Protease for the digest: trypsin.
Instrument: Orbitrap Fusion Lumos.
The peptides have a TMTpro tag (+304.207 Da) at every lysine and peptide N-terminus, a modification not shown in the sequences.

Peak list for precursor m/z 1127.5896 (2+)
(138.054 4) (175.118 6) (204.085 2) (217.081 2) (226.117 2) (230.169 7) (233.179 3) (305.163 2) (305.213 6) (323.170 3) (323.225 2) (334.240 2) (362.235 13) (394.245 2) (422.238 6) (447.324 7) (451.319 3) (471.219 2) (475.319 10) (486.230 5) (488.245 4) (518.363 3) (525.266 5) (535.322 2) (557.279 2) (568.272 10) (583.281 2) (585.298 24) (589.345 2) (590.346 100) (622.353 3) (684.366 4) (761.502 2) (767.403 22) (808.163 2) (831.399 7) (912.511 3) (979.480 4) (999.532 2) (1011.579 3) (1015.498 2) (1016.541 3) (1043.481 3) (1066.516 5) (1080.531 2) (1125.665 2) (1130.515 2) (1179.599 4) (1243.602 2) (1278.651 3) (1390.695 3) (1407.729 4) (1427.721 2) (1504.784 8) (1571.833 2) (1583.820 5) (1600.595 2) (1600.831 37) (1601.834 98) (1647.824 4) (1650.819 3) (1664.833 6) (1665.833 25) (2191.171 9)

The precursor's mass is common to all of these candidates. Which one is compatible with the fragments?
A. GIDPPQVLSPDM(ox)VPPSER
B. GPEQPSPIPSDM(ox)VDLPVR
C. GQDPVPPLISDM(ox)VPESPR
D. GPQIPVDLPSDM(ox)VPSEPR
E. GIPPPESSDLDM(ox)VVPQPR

A, GIDPPQVLSPDM(ox)VPPSER. Count the b and y ions that match: 14 for A, 2 for B, 6 for C, 9 for D and 3 for E.

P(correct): 0.99
Identified fragments: 175.12 is y1, 488.25 is y4, 585.30 is y5, 684.37 is y6, 831.40 is y7, 1043.48 is y9, 1130.52 is y10, 1243.60 is y11, 1664.83 is y15, 362.24 is b1, 475.32 is b2, 590.35 is b3, 912.51 is b6, 1011.58 is b7, 471.22 is y4-NH3, 568.27 is y5-NH3, 767.40 is y7-CH4SO, 979.48 is y9-CH4SO, 1066.52 is y10-CH4SO, 1179.60 is y11-CH4SO, 1600.83 is y15-CH4SO, 334.24 is a1, 447.32 is a2, 217.08 is int(SE), 226.12 is int(PQ), 323.17 is int(PPQ), 422.24 is int(PPQV), 535.32 is int(PPQVL), 622.35 is int(PPQVLS), 305.21 is cleaved tag